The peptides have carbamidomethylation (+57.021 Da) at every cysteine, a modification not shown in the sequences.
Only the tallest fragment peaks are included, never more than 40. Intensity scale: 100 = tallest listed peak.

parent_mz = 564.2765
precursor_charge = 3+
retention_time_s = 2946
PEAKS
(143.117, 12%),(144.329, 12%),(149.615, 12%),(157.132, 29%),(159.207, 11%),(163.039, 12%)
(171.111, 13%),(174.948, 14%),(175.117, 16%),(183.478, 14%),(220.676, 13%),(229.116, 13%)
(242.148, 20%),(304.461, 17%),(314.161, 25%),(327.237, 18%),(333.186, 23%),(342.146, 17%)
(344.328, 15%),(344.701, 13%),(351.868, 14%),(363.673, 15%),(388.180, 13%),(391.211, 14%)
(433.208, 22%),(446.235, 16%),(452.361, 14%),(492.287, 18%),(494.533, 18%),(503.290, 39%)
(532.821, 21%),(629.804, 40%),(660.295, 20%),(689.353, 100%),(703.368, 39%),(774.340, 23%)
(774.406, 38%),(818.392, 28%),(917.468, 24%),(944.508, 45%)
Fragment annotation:
157.132	a2+
175.117	y1+
242.148	internal-GLA
333.186	y3+
342.146	internal-M[Oxidation]PP
433.208	b4+
503.290	y5+
629.804	y12++
689.353	y7+
774.340	b7+
818.392	y8+
917.468	y9+
Suggested sequence: LATM[Oxidation]PPM[Oxidation]VEGEGLASR
Estimated probability: 90%
Theoretical neutral mass: 1689.8066 Da; Source protein: Ankyrin-2 (ANK2, Q01484); Protein's organism: Homo sapiens; Measured neutral mass: 1689.808 Da

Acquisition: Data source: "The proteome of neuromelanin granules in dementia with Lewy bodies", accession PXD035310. Sample organism: Homo sapiens. Digestion of the proteins employed trypsin. Instrument: Orbitrap Fusion Lumos, HCD.